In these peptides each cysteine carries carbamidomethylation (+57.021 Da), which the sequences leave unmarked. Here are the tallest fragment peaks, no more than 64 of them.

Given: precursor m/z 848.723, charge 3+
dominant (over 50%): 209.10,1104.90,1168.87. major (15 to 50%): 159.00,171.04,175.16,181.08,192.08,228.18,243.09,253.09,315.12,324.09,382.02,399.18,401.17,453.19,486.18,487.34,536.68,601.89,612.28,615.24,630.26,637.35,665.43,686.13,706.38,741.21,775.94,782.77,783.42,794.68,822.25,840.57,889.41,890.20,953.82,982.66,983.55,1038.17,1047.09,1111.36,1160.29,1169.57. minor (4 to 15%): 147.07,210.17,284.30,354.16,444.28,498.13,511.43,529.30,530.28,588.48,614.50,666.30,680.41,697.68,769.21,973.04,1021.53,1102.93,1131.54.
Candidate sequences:
- AHDEWQVSFDEWAEREPERK (90%)
Elemental formula: C112H158N32O37
Explained intensity: 27%
Cleavages seen: 8 of 19
Annotated peaks: 147.07 (y1+ +K), 529.30 (y4+ +PER), 665.43 (y10++), 889.41 (y14++), 953.82 (y15++ +Q), 1111.36 (y17++ +EW), 741.21 (y17+++), 1168.87 (y18++ +D), 209.10 (b2+ +AH), 324.09 (b3+ +D), 453.19 (b4+ +E), 181.08 (a2+), 159.00 (W immonium)

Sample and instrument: The material is from Mycolicibacterium smegmatis. Conditions of this sample: material: whole cells; medium: Middlebrook 7H9; time: mid-exponential phase (OD600 0.8); genotype: nagA deletion mutant. The peptides result from digestion with trypsin. The spectra were recorded on Orbitrap Fusion. Fragment m/z values are accurate only to about 0.5.